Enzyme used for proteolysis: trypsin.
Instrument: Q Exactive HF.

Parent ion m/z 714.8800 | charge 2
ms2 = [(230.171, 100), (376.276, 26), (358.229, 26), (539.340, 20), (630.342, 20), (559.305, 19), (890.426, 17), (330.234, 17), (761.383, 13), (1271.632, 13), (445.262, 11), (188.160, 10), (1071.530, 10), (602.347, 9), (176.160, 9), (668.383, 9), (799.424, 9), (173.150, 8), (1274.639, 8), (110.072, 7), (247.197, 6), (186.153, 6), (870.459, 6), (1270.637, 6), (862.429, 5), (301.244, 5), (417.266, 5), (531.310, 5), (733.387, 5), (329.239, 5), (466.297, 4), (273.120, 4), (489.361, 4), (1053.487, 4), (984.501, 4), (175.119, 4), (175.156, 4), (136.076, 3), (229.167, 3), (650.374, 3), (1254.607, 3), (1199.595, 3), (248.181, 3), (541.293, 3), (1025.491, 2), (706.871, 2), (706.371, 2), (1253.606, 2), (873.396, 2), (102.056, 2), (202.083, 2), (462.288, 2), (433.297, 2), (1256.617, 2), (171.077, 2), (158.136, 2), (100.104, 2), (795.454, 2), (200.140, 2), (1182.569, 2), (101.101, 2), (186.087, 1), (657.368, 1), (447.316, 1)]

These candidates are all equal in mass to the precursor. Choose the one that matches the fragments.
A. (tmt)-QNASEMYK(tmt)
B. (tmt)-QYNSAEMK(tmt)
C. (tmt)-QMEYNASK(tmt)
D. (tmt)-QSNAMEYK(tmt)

Option D: (tmt)-QSNAMEYK(tmt).

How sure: 90%
Peaks accounted for: tag ion (230.171), y1 (376.276), b1 (358.229), y2 (539.340), b4 (630.342), b3 (559.305), b6 (890.426), a1 (330.234), b5 (761.383), b2 (445.262), y7 (1071.530), a4 (602.347), y3 (668.383), y4 (799.424), y5 (870.459), a6 (862.429), a2 (417.266), a3 (531.310), a5 (733.387), int(SNA) (273.120), b7 (1053.487), y6 (984.501), immonium Y (136.076), y3-18 (650.374), b3-18 (541.293), a7 (1025.491), precursor-17^2 13C (706.871), precursor-17^2 (706.371), b6-17 (873.396), immonium E (102.056), int(SN) (202.083), int(NA) (186.087)